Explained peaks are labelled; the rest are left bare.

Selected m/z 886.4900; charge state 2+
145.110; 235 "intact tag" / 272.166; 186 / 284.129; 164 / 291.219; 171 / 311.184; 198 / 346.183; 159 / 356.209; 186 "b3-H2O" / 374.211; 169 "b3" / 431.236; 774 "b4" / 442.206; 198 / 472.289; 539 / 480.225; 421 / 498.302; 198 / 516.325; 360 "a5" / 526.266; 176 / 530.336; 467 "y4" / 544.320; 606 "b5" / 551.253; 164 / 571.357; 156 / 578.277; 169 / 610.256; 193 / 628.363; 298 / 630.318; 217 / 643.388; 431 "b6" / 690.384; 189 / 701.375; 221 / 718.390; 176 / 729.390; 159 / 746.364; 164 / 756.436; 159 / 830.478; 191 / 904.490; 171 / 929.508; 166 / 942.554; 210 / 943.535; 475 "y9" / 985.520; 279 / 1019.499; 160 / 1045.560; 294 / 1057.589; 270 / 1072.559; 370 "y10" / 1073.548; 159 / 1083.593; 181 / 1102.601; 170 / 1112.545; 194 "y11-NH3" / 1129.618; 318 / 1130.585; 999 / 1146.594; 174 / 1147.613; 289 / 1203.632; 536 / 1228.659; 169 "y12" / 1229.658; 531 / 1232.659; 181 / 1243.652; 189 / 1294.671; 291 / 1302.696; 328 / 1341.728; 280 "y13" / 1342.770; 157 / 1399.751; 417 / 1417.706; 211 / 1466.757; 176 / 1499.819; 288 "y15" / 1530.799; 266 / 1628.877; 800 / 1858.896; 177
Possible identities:
1) [iTRAQ4plex]-GATGLVGEGGLADLLER, firm, 99%
Theoretical neutral mass: 1770.9598 Da
Error: +3.2 ppm
Bonds covered: 8 of 16
Protein: tRNA-2-methylthio-N(6)-dimethylallyladenosine synthase (miaB, B5ENG4)
Location: 208-224
Organism: Acidithiobacillus ferrooxidans
Measured neutral mass: 1770.965 Da
Residues whose order the peaks leave open: G1-A2, G9-D13, L14-R17

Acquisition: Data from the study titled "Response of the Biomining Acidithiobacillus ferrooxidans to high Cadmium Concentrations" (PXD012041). The sample was taken from Acidithiobacillus ferrooxidans ATCC 53993. The proteins had been digested by trypsin. For these measurements the instrument was TripleTOF 5600.